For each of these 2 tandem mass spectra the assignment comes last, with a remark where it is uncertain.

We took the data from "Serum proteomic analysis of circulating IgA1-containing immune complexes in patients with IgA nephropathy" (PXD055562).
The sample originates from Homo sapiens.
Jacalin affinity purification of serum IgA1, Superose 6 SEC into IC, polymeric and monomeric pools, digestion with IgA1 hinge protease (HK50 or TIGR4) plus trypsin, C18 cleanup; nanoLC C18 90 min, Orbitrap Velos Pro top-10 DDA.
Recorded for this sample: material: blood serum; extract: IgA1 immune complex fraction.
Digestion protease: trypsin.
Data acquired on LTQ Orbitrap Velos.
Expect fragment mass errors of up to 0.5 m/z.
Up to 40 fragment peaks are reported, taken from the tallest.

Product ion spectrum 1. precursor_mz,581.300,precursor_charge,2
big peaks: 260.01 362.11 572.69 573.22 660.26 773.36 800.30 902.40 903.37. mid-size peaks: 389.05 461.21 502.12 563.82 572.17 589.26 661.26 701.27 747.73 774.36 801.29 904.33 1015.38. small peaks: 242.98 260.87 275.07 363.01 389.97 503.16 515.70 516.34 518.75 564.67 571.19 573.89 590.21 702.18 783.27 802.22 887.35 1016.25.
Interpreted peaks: b2-NH3+ 242.98 | b2+ or y3+ 260.01 | b3+ or y4+ 389.05 | b4+ 502.12 | b4+ M+1 503.16 | y6-H2O+ 571.19 | prec-H2O++ 572.69 | b5+ 573.22 | y6+ 589.26 | y6+ M+1 590.21 | y7+ 660.26 | y7+ M+1 661.26 | y8+ 773.36 | y8+ M+1 774.36 | y9+ 902.40 | y9+ M+1 903.37
Proposed peptides: {"MQELALSEGAL": "55%", "MEEAEQLALK": "15%"}

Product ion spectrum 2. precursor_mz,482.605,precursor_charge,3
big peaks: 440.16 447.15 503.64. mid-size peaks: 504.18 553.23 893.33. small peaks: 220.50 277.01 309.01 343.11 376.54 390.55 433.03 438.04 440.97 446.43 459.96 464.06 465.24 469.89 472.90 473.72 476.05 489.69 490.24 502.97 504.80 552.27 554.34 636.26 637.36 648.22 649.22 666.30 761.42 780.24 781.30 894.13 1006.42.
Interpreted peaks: no ion series assigned
Proposed peptides: unidentified